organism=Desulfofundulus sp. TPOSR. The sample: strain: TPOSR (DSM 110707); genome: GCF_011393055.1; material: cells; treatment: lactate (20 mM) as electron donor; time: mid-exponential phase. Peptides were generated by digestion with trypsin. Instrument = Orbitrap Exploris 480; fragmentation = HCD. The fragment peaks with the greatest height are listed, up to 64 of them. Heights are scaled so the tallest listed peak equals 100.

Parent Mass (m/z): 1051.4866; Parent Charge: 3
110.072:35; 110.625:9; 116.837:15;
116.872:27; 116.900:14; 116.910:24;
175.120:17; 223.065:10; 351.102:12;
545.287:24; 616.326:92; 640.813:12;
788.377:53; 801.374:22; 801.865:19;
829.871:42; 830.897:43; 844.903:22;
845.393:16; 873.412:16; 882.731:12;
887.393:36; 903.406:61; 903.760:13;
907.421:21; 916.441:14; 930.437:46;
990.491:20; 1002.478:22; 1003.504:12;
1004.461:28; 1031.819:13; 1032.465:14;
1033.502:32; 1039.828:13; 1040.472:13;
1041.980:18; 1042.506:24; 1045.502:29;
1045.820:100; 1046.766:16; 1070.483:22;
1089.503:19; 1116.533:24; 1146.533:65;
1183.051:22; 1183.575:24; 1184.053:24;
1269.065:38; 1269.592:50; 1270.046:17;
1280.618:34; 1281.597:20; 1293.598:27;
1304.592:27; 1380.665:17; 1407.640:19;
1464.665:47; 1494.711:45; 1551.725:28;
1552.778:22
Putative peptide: MAQDFASRYPLVDGHGNFGSVDGDAPAAMR - 99%
Mods: none
Chemical formula: C135H202N40O44S2
Monoisotopic mass: 3151.4240 Da
Share of listed intensity explained: 66%
Assignments: 110.07 imm(H), 175.12 y(1), 545.29 y(5), 616.33 y(6), 640.81 b(11)²⁺, 788.38 y(8), 801.37 y(16)²⁺, 829.87 y(17)²⁺, 844.90 b(15)²⁺, 873.41 b(16)²⁺, 887.39 y(18)²⁺, 903.41 y(9), 907.42 b(8), 930.44 b(17)²⁺, 1002.48 y(10), 1032.47 b(19)²⁺, 1041.98 y(21)²⁺, 1045.50 precursor-H2O³⁺, 1045.82 precursor-NH3³⁺, 1070.48 b(9), 1089.50 y(11), 1116.53 b(21)-H2O²⁺, 1146.53 y(12), 1183.05 b(22)²⁺, 1269.07 b(24)²⁺, 1280.62 b(11), 1293.60 y(13), 1304.59 b(25)²⁺, 1407.64 y(14), 1464.67 y(15), 1494.71 b(13), 1551.73 b(14)